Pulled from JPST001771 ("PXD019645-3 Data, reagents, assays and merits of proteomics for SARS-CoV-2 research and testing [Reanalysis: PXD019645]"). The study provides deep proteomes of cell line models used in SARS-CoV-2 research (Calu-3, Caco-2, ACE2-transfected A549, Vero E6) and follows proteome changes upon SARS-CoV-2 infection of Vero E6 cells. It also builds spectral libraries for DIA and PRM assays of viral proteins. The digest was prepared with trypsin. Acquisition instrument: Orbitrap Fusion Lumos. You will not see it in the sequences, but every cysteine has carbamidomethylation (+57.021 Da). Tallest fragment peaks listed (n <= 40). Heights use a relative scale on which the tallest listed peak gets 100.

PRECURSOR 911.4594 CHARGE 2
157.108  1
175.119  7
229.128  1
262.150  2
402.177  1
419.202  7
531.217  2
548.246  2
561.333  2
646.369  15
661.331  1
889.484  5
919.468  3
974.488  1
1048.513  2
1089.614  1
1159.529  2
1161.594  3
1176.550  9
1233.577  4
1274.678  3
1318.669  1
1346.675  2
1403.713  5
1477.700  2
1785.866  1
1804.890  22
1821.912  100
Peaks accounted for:
- 157.108: y1-H2O
- 175.119: y1
- 229.128: y2-NH3
- 402.177: b3-NH3
- 419.202: b3
- 531.217: b4-NH3
- 548.246: b4
- 646.369: y6
- 661.331: b5
- 919.468: y9
- 974.488: b8
- 1048.513: y10
- 1159.529: b10-NH3
- 1161.594: y11
- 1176.550: b10
- 1233.577: b11
- 1274.678: y12
- 1318.669: a12
- 1346.675: b12
- 1403.713: y13
- 1477.700: b13
- 1821.912: precursor
Suggested sequence: RFDEILEASDGIMVAR
Estimated confidence: 99%
Lower-ranked matches: none found
PTMs: none | Chemical formula: C78H128N22O26S | Calculated monoisotopic mass: 1820.9091 Da | Precursor error: -2.7 ppm | Matched intensity: 84% | Bonds covered: 11 of 15 | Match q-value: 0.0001 | Order not fixed by the main ion series: R1-D3, S9-D10, V14-A15